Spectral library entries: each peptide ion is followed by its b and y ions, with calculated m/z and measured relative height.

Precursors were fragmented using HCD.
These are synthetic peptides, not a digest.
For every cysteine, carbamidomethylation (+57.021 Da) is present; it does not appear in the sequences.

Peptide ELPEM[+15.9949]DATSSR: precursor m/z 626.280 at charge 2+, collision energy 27
505.216 (int. 100) <y(9)²⁺>
1009.425 (int. 8) <y(9)>
783.330 (int. 3) <y(7)>
243.134 (int. 2) <b(2)>
450.231 (int. 2) <y(4)>
521.268 (int. 2) <y(5)>
636.295 (int. 2) <y(6)>
912.373 (int. 2) <y(8)>
349.183 (int. 1) <y(3)>

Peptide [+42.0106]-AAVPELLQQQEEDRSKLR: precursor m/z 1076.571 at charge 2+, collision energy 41
185.092 (int. 100) <b(2)>
175.119 (int. 71) <y(1)>
284.160 (int. 54) <b(3)>
503.330 (int. 54) <y(4)>
659.431 (int. 38) <y(5)>
934.995 (int. 23) <y(15)²⁺>
288.203 (int. 13) <y(2)>
416.298 (int. 12) <y(3)>
821.947 (int. 12) <y(13)²⁺>
886.469 (int. 8) <y(14)²⁺>
774.458 (int. 5) <y(6)>
381.213 (int. 4) <b(4)>
765.405 (int. 4) <y(12)²⁺>
510.256 (int. 3) <b(5)>
580.805 (int. 3) <y(9)²⁺>
623.340 (int. 3) <b(6)>
708.863 (int. 3) <y(11)²⁺>
903.501 (int. 3) <y(7)>
1020.048 (int. 3) <y(17)²⁺>
644.834 (int. 2) <y(10)²⁺>
1288.660 (int. 2) <y(10)>

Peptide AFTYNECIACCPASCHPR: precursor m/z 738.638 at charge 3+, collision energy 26
998.400 (int. 100) <y(16)²⁺>
866.345 (int. 76) <y(14)²⁺>
824.383 (int. 61) <y(7)>
947.876 (int. 54) <y(15)²⁺>
744.802 (int. 41) <y(12)²⁺>
219.113 (int. 38) <b(2)>
809.323 (int. 32) <y(13)²⁺>
608.244 (int. 25) <y(10)²⁺>
320.160 (int. 24) <b(3)>
272.172 (int. 21) <y(2)>
412.695 (int. 19) <y(7)²⁺>
984.414 (int. 18) <y(8)>
664.786 (int. 16) <y(11)²⁺>
1215.482 (int. 15) <y(10)>
492.711 (int. 13) <y(8)²⁺>
572.726 (int. 13) <y(9)²⁺>
656.293 (int. 12) <y(5)>
1144.444 (int. 12) <y(9)>
409.231 (int. 7) <y(3)>
569.261 (int. 7) <y(4)>
726.309 (int. 4) <b(6)>
175.119 (int. 3) <y(1)>
328.650 (int. 3) <y(5)²⁺>
1328.566 (int. 3) <y(11)>
597.267 (int. 2) <b(5)>
1070.461 (int. 1) <b(9)>

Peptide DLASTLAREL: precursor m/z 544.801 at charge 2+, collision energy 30
229.118 (int. 100) <b(2)>
789.446 (int. 97) <y(7)>
860.484 (int. 97) <y(8)>
488.283 (int. 45) <y(4)>
702.414 (int. 43) <y(6)>
601.367 (int. 35) <y(5)>
300.155 (int. 34) <b(3)>
417.246 (int. 12) <y(3)>
132.102 (int. 6) <y(1)>
387.187 (int. 5) <b(4)>
828.457 (int. 5) <b(8)>
957.500 (int. 5) <b(9)>
351.711 (int. 3) <y(6)²⁺>
395.227 (int. 2) <y(7)²⁺>